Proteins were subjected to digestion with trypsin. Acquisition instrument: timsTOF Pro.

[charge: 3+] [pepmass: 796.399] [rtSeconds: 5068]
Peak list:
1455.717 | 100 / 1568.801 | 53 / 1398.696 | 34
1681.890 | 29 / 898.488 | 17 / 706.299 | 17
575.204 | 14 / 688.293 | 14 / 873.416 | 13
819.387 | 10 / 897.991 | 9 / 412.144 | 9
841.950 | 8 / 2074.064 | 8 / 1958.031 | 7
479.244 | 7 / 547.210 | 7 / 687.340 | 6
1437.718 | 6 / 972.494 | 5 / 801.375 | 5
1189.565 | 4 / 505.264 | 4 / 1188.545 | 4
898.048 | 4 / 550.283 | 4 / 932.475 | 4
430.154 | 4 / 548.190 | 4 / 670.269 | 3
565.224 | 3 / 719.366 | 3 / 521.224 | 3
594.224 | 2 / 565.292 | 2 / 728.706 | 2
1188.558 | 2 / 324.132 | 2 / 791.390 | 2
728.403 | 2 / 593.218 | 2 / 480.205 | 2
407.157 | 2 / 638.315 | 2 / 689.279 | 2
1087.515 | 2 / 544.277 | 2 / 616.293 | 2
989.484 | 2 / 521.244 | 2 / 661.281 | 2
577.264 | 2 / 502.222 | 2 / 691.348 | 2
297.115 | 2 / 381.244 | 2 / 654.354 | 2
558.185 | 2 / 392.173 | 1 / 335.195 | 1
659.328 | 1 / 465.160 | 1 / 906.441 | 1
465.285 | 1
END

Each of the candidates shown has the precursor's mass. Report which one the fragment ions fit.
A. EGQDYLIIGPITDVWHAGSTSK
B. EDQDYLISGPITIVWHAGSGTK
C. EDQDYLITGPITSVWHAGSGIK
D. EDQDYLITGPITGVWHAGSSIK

A, EGQDYLIIGPITDVWHAGSTSK. The b and y ion matches total 20 for A, 0 for B, 0 for C and 0 for D.

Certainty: firm, 99%
Fragment matches:
y(14)	1455.717
y(15)	1568.801
y(13)	1398.696
y(16)	1681.890
y(17)++ iso1	898.488
b(6)	706.299
b(5)-H2O	575.204
b(6)-H2O	688.293
y(8)	873.416
b(7)	819.387
y(17)++	897.991
b(4)-H2O	412.144
y(18)	1958.031
y(5)	479.244
y(7)	687.340
y(14)-H2O	1437.718
y(9)	972.494
b(7)-H2O	801.375
internal-DYLI	505.264
y(6)	550.283
b(8)	932.475
b(4)	430.154
a(5)	565.224
y(14)-H2O++	719.366
y(11)	1188.558
a(7)	791.390
b(5)	593.218
internal-QDY	407.157
b(6)-NH3	689.279
y(10)	1087.515
b(9)	989.484
y(13)-NH3++	691.348
b(3)-H2O	297.115
y(3)	335.195